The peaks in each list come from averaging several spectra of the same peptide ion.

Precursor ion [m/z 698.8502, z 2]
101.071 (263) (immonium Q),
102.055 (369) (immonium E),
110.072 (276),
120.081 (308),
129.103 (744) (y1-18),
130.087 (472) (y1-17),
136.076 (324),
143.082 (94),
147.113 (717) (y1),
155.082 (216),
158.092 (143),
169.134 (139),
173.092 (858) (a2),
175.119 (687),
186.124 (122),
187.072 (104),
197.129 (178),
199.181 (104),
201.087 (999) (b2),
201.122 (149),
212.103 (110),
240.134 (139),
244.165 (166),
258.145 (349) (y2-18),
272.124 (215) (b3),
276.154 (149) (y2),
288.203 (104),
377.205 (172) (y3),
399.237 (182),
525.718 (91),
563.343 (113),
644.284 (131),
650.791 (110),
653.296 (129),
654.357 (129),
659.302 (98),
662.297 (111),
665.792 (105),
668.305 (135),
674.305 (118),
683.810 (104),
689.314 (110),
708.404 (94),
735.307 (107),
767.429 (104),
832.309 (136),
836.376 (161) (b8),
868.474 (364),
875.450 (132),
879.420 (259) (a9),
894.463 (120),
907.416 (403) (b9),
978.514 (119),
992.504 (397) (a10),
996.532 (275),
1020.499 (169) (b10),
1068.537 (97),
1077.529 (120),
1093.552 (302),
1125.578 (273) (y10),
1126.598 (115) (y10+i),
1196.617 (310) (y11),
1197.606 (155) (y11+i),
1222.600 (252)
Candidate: AEAEQTLAALTEK plus a sodium ion in place of a proton (+21.982 Da), site not determined [99%]
From protein: UPF0381 protein YfcZ (yfcZ, P0AD33)
Location: 38-50

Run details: Species of origin: Escherichia coli. The technique used to fragment the peptides was HCD.